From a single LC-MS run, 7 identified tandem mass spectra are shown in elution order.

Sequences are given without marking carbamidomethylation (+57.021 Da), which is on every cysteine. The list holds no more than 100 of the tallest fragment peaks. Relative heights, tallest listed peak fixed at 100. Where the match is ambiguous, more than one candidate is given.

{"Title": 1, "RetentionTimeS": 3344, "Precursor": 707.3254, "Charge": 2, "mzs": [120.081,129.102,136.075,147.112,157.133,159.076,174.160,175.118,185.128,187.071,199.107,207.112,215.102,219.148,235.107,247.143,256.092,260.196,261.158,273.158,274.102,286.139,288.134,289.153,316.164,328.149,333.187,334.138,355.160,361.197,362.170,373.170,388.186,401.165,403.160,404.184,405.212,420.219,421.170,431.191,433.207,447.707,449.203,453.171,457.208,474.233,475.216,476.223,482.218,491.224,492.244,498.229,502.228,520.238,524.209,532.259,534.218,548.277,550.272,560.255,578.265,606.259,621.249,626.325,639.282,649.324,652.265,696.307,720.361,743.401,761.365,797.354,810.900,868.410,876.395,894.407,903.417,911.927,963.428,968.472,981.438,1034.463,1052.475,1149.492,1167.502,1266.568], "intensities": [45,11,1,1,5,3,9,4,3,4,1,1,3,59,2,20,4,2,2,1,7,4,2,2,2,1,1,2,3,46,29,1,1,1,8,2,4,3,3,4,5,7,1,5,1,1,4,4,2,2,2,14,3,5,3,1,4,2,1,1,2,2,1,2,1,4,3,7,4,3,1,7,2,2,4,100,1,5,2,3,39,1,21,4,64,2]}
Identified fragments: imm F = 120.08, imm Y = 136.08, AS internal = 159.08, y1 = 175.12, DA internal = 187.07, PT internal = 199.11, VD internal = 215.10, a2 = 219.15, b2 = 247.14, DAS-H2O internal = 256.09, DAS internal = 274.10, VDA internal = 286.14, y2 = 361.20, b3 = 362.17, VDAS internal = 373.17, a4 = 405.21, b4 = 433.21, y7++ = 447.71, y3 = 476.22, y8-H2O++ = 482.22, y8++ = 491.22, a5 = 492.24, b5-H2O = 502.23, b5 = 520.24, PTGYD internal = 534.22, y4 = 639.28, y5 = 696.31, y6 = 797.35, y7-H2O = 876.40, y7 = 894.41, y8-H2O = 963.43, y8 = 981.44, y9-H2O = 1034.46, y9 = 1052.48, y10-H2O = 1149.49, y10 = 1167.50, y11 = 1266.57
Candidate peptides:
* FVDASPTGYDWR (99%)
Share of listed intensity explained: 78%

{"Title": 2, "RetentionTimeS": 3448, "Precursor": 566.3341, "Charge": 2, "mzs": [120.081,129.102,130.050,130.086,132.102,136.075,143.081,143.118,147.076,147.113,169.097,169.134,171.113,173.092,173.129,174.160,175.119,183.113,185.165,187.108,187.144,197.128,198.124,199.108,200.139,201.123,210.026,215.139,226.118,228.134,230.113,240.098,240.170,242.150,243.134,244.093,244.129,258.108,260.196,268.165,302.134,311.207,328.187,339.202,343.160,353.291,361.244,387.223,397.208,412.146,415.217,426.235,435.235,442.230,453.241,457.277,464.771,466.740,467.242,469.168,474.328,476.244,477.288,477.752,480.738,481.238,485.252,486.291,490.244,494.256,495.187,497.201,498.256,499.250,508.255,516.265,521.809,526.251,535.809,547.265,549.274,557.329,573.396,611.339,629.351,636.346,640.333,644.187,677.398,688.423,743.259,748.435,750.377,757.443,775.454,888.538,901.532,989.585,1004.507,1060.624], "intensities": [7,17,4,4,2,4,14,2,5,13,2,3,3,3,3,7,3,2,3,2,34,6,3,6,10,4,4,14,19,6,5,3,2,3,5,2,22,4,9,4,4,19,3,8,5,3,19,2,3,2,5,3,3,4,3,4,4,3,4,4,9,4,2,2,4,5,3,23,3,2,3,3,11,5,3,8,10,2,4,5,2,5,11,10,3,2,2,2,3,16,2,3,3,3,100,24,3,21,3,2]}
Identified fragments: y1-H2O = 129.10, y1-NH3 = 130.09, b2 = 143.08, y1 = 147.11, AT internal = 173.09, LS-CO internal = 173.13, LS-H2O internal = 183.11, TL-CO internal = 187.14, TL-H2O internal = 197.13, LS internal = 201.12, TL internal = 215.14, b3-H2O = 226.12, b3 = 244.13, y2 = 260.20, SDV internal = 302.13, DVI internal = 328.19, b4-H2O = 339.20, y3 = 361.24, LSDV internal = 415.22, b5-H2O = 426.24, y4 = 474.33, y9-H2O++ = 486.29, y10-H2O++ = 521.81, parent-H2O++ = 557.33, y5 = 573.40, b7-H2O = 640.33, y6 = 688.42, y7-H2O = 757.44, y7 = 775.45, y8 = 888.54, y9 = 989.59, y10 = 1060.62
Candidate peptides:
* AATLSDVITIK (99%)
Share of listed intensity explained: 61%

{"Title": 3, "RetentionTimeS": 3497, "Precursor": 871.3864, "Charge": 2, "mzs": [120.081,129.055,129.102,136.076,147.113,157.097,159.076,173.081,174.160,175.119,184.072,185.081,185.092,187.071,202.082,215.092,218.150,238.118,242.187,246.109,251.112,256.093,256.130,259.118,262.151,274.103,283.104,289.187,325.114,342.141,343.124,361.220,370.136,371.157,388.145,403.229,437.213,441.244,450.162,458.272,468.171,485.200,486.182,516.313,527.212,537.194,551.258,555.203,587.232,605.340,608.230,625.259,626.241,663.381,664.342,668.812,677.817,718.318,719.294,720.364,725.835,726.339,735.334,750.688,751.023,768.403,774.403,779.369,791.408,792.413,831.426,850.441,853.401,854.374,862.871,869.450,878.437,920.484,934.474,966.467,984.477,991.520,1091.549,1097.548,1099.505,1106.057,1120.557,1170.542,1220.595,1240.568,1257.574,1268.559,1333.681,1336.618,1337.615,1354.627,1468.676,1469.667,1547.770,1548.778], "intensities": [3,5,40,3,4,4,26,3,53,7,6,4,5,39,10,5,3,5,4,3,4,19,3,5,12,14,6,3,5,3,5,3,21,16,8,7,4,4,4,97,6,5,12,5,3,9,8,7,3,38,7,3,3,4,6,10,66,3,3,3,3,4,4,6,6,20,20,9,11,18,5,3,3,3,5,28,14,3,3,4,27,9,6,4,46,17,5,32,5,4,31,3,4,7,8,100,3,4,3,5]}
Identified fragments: imm F = 120.08, imm Y = 136.08, PS-CO internal = 157.10, a2 = 159.08, y1 = 175.12, SN-H2O internal = 184.07, PS internal = 185.09, b2 = 187.07, SN internal = 202.08, PSA-H2O internal = 238.12, a3 = 246.11, b3-H2O = 256.09, PSA internal = 256.13, y2 = 262.15, b3 = 274.10, y3 = 361.22, b4-H2O = 370.14, PSAD internal = 371.16, b4 = 388.15, y4-NH3 = 441.24, y4 = 458.27, b5-NH3 = 468.17, b5 = 485.20, PSADD internal = 486.18, DTYF internal = 527.21, b6-NH3 = 555.20, PSADDT internal = 587.23, y5 = 605.34, b7-H2O = 625.26, b7-NH3 = 626.24, y12-H2O++ = 668.81, y12++ = 677.82, y13-H2O++ = 725.84, y13-H2O++ isotope = 726.34, y6 = 768.40, parent-NH3++ = 862.87, y7 = 869.45, y8-H2O = 966.47, y8 = 984.48, y9 = 1099.51, y10 = 1170.54, y11 = 1257.57, y12-H2O = 1336.62, y12-H2O isotope = 1337.62, y12 = 1354.63, y13 = 1468.68, y13 isotope = 1469.67
Candidate peptides:
* DASNPSADDTYFPVSR (99%)
Share of listed intensity explained: 67%

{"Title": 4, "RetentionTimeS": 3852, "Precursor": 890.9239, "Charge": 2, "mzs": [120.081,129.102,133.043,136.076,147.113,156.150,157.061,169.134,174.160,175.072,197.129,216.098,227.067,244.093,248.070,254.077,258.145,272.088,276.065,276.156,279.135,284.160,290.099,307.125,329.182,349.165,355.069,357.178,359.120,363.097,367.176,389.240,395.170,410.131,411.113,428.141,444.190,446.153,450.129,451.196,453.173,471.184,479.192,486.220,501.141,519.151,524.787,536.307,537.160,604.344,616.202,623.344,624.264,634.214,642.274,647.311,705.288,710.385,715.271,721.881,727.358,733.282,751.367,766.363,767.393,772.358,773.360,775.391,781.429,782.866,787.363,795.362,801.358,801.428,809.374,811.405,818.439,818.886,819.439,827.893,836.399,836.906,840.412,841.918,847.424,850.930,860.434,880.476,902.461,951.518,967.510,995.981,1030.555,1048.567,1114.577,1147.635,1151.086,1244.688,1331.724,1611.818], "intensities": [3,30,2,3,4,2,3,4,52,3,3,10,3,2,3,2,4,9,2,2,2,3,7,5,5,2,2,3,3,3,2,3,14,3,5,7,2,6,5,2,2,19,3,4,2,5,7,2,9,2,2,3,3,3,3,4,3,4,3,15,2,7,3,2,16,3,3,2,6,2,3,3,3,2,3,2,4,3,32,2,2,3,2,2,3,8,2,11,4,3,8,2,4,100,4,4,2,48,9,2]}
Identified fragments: imm F = 120.08, y1-H2O = 129.10, imm C(cam) = 133.04, y1 = 147.11, b2-H2O = 157.06, PV-CO internal = 169.13, b2 = 175.07, PV internal = 197.13, CS internal = 248.07, y2-H2O = 258.15, b3-H2O = 272.09, DC internal = 276.07, y2 = 276.16, SPV internal = 284.16, b3 = 290.10, ALGS internal = 329.18, SDC internal = 363.10, y3 = 389.24, CSPV internal = 444.19, b4 = 450.13, b5-H2O = 519.15, y10++ = 524.79, y4 = 536.31, b5 = 537.16, b6-H2O = 616.20, y5 = 623.34, b6 = 634.21, a7 = 705.29, b7-H2O = 715.27, b7 = 733.28, y7 = 767.39, y8 = 880.48, y9 = 951.52, y10-H2O = 1030.56, y10 = 1048.57, y11 = 1147.64, y12 = 1244.69, y13 = 1331.72
Candidate peptides:
* SSDCSPVPALGSSFLEK (99%)
Share of listed intensity explained: 52%

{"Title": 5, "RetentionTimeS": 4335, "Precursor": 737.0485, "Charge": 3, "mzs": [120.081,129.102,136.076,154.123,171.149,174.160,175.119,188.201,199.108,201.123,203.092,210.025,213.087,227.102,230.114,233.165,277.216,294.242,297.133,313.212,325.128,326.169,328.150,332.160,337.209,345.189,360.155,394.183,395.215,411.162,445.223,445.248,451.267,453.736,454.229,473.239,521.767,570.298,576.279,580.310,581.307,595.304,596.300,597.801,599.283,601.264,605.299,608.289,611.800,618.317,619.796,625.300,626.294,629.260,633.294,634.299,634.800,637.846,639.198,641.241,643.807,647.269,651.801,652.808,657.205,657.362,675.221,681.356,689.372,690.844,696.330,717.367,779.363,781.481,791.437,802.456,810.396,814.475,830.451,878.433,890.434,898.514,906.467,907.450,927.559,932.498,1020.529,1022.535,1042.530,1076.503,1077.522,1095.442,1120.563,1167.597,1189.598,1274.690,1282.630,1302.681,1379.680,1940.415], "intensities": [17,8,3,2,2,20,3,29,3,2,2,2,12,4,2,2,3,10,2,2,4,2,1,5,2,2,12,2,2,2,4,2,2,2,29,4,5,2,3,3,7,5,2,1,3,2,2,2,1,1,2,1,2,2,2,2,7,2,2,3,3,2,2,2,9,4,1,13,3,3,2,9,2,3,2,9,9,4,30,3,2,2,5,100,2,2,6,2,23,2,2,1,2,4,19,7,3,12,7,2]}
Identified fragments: imm F = 120.08, imm Y = 136.08, y1 = 175.12, PE-CO internal = 199.11, PD internal = 213.09, PE internal = 227.10, LPD internal = 326.17, PET internal = 328.15, PDF internal = 360.16, y7-H2O++ = 445.22, y3 = 451.27, y7++ = 454.23, FLPD internal = 473.24, b9++ = 521.77, b5 = 570.30, y4 = 580.31, b10++ = 595.30, y5 = 681.36, a6 = 689.37, b6 = 717.37, a7 = 802.46, y6 = 810.40, b7 = 830.45, y7 = 907.45, y8 = 1020.53, b9 = 1042.53, y9 = 1167.60, b10 = 1189.60, a11 = 1274.69, y10 = 1282.63, b11 = 1302.68, y11 = 1379.68
Candidate peptides:
* LRDQGFLPDFLPETEYIR (99%)
Share of listed intensity explained: 62%

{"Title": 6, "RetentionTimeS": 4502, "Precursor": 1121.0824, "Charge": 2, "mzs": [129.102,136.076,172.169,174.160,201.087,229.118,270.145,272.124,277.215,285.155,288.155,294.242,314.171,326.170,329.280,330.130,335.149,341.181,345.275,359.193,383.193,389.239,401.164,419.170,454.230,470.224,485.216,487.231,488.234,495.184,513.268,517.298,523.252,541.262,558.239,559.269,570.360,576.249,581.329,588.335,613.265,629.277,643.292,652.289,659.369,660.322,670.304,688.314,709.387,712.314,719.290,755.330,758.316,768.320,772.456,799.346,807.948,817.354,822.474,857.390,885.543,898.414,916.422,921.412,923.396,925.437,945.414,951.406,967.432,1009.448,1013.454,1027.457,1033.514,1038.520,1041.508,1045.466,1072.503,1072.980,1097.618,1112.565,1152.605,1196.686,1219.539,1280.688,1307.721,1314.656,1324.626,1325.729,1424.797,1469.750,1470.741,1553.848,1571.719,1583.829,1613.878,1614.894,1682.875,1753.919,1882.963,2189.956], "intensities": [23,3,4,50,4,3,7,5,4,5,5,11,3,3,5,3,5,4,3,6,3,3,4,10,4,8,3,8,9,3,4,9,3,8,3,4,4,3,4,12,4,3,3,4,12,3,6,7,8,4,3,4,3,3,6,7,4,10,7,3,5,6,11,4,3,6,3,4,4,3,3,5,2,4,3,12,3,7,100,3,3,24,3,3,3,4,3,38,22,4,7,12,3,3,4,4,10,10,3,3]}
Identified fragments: y1-H2O = 129.10, AE internal = 201.09, EV internal = 229.12, b3-H2O = 270.15, AEA internal = 272.12, b3 = 288.16, IAE internal = 314.17, EVP internal = 326.17, EAE internal = 330.13, b4-H2O = 341.18, b4 = 359.19, y3 = 389.24, AEAE internal = 401.16, b5-H2O = 470.22, b5 = 488.23, y4 = 517.30, b6-H2O = 541.26, b6 = 559.27, PDILAA internal = 581.33, y5 = 588.34, y6 = 659.37, a7 = 660.32, b7-H2O = 670.30, b7 = 688.31, y7 = 772.46, b8-H2O = 799.35, b8 = 817.35, y8 = 885.54, b9-H2O = 898.41, b9 = 916.42, b10-H2O = 1027.46, b10 = 1045.47, y10 = 1097.62, parent-NH3++ = 1112.57, y11 = 1196.69, y12-H2O = 1307.72, y12 = 1325.73, y13 = 1424.80, y14 = 1553.85, y15 = 1682.88, y16 = 1753.92, y17 = 1882.96
Candidate peptides:
* SSIAEAEEVEVPDILAAQIEK (99%)
Share of listed intensity explained: 61%

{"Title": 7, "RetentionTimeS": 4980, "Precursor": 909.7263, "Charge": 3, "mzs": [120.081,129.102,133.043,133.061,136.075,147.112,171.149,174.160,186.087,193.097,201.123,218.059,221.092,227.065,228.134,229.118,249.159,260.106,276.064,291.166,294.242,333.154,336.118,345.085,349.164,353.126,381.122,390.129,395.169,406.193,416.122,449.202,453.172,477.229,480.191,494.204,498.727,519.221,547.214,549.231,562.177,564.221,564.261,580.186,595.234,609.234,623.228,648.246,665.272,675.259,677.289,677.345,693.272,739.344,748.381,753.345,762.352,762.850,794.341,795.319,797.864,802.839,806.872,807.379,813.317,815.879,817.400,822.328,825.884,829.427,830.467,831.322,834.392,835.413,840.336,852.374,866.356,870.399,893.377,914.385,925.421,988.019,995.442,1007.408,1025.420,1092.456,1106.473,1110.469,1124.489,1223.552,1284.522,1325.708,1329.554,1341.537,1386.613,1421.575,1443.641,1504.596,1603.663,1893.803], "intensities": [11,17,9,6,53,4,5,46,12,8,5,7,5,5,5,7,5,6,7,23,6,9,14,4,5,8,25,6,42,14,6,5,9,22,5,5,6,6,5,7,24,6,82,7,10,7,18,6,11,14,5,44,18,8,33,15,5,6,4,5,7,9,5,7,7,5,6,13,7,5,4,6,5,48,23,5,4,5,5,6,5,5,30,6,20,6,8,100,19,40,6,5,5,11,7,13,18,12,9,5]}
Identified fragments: imm F = 120.08, y1-H2O = 129.10, imm C(cam) = 133.04, imm Y = 136.08, y1 = 147.11, GQ internal = 186.09, YG-CO internal = 193.10, IS internal = 201.12, CG internal = 218.06, YG internal = 221.09, b2-H2O = 227.07, QV internal = 228.13, DL internal = 229.12, VC internal = 260.11, DC internal = 276.06, y3 = 291.17, FGQ internal = 333.15, DYG internal = 336.12, CGY internal = 381.12, b3-H2O = 390.13, y4 = 406.19, YGDL internal = 449.20, y5 = 477.23, VCGY internal = 480.19, CGYI internal = 494.20, b5-H2O = 562.18, y6 = 564.26, b5 = 580.19, a6 = 665.27, b6-H2O = 675.26, y7 = 677.35, b6 = 693.27, y8 = 748.38, y9-H2O = 817.40, b7-H2O = 822.33, y9 = 835.41, b7 = 840.34, y10 = 995.44, b9-H2O = 1007.41, b9 = 1025.42, y11-H2O = 1092.46, b10-H2O = 1106.47, y11 = 1110.47, b10 = 1124.49, y12 = 1223.55, b11 = 1284.52, b12 = 1341.54, y13 = 1386.61, y14 = 1443.64, b13 = 1504.60, y15 = 1603.66
Candidate peptides:
* EDYGDLFGQVCGYIDCSAISADGSK (99%)
Share of listed intensity explained: 70%

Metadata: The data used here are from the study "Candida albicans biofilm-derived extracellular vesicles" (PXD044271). The sample was obtained from Candida albicans. Biofilm EVs (20 µg protein) lysed in SDS with sonication, TCA precipitated, SP3 bead cleanup, DTT/IAA, Trypsin/Lys-C digestion; nanoLC (PepMap C18) coupled to Q Exactive, data-dependent MS/MS, Mascot search against Swiss-Prot Fungi. Experimental condition: strain: SC5314; material: biofilm-derived extracellular vesicles; medium: RPMI 1640 with HEPES; time: 48 h biofilm growth. Peptides were generated by digestion with trypsin. The spectra were recorded on Q Exactive HF.